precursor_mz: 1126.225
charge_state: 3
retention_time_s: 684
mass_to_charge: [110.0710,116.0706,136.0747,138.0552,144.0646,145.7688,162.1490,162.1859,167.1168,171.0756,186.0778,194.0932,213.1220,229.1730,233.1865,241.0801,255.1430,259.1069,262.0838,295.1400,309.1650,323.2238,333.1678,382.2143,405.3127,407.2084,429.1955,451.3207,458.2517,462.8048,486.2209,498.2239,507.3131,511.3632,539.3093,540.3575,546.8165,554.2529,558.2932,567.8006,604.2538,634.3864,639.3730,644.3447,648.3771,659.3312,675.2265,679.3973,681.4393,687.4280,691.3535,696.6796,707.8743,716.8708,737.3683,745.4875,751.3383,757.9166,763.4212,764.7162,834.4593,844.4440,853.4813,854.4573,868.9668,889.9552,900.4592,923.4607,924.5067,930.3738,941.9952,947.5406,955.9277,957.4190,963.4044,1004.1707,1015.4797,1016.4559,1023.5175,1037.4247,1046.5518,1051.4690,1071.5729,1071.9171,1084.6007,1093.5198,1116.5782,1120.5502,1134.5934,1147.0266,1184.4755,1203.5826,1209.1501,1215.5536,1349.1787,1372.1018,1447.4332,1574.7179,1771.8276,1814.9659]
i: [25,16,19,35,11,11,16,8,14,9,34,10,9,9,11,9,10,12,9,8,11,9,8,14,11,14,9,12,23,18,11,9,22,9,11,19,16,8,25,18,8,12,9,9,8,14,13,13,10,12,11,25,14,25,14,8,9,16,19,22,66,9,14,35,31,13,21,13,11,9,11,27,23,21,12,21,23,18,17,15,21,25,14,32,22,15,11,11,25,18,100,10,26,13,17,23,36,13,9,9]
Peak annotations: 451.3207 = y1, 924.5067 = y5, 1071.5729 = y6, 1147.0266 = y17++, 1215.5536 = y18++, 763.4212 = b5, 834.4593 = b6, 947.5406 = b7, 1084.6007 = b8, 1120.5502 = parent-NH3+++, 110.0710 = Imm-H
Candidate: (tmtpro)-TSAAQAIHPGC(cam)GFLSENMEFAELC(cam)K(tmtpro) (fairly confident, 90%)
Molecular formula: C134[13C]14H232N34[15N]4O45S3
Bond coverage: 7 of 24
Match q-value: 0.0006
Protein's organism: Homo sapiens
Neutral mass: 3375.653 Da
Order not fixed by the main ion series: T1-Q5, P9-E19, A21-C24

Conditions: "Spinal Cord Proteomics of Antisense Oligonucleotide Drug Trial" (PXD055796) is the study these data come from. Taxonomy: Homo sapiens. The sample: run type: fraction series; material: spinal cord tissue; extract: high-pH reversed-phase peptide fraction; fraction: 86. Enzyme: trypsin. The fragmentation method was HCD, and the measurements were made on Orbitrap Astral.